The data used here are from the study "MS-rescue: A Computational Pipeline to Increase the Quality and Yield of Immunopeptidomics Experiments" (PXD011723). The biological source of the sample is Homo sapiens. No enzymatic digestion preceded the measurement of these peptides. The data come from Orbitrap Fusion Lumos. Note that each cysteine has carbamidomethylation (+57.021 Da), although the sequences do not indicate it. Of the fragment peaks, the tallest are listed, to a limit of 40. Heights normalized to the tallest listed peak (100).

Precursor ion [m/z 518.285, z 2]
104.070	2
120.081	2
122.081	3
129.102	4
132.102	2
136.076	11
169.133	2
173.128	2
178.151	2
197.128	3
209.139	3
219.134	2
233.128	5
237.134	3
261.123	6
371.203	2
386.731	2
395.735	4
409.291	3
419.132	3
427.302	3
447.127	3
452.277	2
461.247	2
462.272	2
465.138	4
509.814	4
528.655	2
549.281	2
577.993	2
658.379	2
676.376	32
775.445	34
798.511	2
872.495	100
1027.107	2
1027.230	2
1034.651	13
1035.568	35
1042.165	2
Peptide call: YPVGRFPSL - likely, 75%; alternatively YPVAGYRPL - long shot, 25%
More than one sequence is compatible with the scan.
Precursor neutral mass: 1034.555 Da
Fragment ions (best match): {"120.081": "imm F", "132.102": "y1", "136.076": "imm Y", "169.133": "PV-CO internal", "197.128": "PV internal", "219.134": "y2", "233.128": "a2", "261.123": "b2", "676.376": "y6", "775.445": "y7", "872.495": "y8"}